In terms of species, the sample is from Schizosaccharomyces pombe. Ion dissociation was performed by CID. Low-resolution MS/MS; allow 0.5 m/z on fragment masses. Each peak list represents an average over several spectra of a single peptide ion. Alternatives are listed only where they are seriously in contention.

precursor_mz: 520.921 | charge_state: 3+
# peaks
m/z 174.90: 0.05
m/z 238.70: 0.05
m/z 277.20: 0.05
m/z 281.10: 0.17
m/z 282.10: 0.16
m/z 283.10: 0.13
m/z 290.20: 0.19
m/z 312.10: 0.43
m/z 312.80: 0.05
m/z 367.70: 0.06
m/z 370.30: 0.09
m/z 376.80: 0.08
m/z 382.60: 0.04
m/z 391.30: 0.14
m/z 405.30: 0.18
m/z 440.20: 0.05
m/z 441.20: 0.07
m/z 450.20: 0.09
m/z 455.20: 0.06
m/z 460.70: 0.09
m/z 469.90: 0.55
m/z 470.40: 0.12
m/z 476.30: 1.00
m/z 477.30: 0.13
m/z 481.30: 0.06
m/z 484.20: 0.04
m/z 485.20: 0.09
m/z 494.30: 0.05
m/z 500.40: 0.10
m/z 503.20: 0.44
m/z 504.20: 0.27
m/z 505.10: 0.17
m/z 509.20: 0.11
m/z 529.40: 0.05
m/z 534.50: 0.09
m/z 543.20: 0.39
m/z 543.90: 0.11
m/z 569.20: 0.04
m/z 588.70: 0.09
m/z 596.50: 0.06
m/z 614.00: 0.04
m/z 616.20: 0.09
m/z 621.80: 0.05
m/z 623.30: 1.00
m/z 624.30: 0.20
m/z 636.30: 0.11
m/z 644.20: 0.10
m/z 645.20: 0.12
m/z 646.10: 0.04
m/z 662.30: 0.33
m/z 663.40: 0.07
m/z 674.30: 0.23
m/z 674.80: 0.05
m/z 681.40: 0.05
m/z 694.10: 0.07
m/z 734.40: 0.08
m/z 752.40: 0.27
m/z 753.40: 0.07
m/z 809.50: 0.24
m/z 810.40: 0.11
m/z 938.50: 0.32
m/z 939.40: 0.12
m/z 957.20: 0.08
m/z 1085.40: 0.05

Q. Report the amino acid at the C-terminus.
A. It is arginine (R).

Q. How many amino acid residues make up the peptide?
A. It contains 11 residues.

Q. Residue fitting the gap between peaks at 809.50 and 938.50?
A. A residue mass of 129.04, that of glutamate (E), matches the observed gap of 129.00.

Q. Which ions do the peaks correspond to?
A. y3++ at 238.70; y2 at 290.20; y4++ at 312.10; y5-H2O++ at 367.70; b3 at 370.30; y5++ at 376.80; b6++ at 405.30; y6-H2O++ at 441.20; y6++ at 450.20; b7++ at 469.90; y3 at 476.30; y3 isotope at 477.30; b4-H2O at 481.30; b8-H2O++ at 534.50; b8++ at 543.20; y8++ at 596.50; y4 at 623.30; y4 isotope at 624.30; b9++ at 636.30; b5 at 662.30; b5 isotope at 663.40; b10++ at 694.10; y5-H2O at 734.40; y5 at 752.40; y5 isotope at 753.40; b6 at 809.50; b6 isotope at 810.40; b7 at 938.50; b7 isotope at 939.40

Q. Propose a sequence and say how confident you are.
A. KLQEYFEFWDR
P(correct): 0.99

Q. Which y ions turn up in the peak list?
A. y2, y3, y4, y5, y6 and y8.